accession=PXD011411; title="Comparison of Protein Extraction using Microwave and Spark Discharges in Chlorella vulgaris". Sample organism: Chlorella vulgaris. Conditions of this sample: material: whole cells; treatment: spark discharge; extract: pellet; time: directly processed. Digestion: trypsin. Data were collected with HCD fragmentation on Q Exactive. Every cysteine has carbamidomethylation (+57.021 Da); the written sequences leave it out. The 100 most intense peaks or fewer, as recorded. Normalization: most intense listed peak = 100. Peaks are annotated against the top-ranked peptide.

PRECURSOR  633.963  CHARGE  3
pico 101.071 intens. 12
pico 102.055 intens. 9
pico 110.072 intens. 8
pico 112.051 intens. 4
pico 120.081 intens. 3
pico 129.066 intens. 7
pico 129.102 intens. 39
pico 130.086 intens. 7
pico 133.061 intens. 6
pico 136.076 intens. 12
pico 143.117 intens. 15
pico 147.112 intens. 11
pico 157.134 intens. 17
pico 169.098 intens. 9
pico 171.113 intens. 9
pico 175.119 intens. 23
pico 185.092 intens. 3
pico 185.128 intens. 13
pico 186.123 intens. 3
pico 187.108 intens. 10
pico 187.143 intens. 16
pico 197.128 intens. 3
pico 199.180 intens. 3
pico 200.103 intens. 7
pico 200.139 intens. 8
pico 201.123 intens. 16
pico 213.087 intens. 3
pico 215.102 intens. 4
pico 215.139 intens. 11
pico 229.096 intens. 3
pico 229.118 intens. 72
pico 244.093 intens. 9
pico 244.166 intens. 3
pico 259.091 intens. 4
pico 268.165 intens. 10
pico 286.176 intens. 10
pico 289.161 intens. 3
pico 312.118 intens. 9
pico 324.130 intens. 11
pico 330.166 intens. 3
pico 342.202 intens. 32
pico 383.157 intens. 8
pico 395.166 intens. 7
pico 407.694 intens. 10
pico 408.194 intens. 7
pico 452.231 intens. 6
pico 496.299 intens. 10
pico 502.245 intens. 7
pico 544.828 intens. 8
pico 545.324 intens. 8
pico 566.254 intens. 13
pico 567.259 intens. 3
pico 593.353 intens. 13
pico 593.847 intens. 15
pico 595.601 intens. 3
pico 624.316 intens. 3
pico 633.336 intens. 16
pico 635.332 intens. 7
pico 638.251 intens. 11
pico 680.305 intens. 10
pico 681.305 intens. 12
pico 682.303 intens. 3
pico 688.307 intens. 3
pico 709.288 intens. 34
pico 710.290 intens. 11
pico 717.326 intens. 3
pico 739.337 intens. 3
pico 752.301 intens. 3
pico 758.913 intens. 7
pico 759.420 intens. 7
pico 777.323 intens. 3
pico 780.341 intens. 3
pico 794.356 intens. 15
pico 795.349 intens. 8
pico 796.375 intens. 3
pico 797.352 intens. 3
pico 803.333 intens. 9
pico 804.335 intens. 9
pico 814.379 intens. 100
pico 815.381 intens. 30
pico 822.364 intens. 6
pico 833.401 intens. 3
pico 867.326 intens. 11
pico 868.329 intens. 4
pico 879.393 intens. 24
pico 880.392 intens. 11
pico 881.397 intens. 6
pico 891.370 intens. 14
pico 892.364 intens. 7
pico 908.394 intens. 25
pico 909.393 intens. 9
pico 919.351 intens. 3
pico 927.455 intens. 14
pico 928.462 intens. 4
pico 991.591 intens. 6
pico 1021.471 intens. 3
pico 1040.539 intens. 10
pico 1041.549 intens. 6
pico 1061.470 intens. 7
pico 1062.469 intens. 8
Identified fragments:
| m/z | ion |
|---|---|
| 175.12 | y1 |
| 289.16 | y2 |
| 452.23 | y3 |
| 680.31 | y5 |
| 794.36 | y6 |
| 908.39 | y7 |
| 1021.47 | y8 |
| 324.13 | b3 |
| 395.17 | b4 |
| 638.25 | b7 |
| 709.29 | b8 |
| 822.36 | b9 |
| 879.39 | b10 |
| 777.32 | y6-NH3 |
| 891.37 | y7-NH3 |
| 1061.47 | y9-NH3 |
| 797.35 | b16-H2O++ |
| 244.09 | int(GEG) |
| 102.06 | E immonium |
| 110.07 | H immonium |
| 136.08 | Y immonium |
| 710.29 | b8 isotope |
| 880.39 | b10 isotope |
| 881.40 | b10 2nd isotope |
| 909.39 | y7 isotope |
| 1062.47 | y9-NH3 isotope |
Call: ADHAGEGAIGINNNNYNR - 0.99
Molecular formula: C77H118N28O29 | Calculated monoisotopic mass: 1898.8619 Da | Share of listed intensity explained: 27% | Bond coverage: 12 of 17 | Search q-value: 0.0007 | From protein: SAP domain-containing protein (D9Q98_001636, A0A9D4YZZ5) | Protein positions: 73-90 | Species: Chlorella vulgaris | Neutral mass: 1898.867 Da | Order not shown by the fragments: A1-H3, G5-G7
Looks chimeric with: VEIIPNEQGNR (2+), giving b2 229.12, b3 342.20, y6 717.33, y7 814.38, y8 927.46, y9 1040.54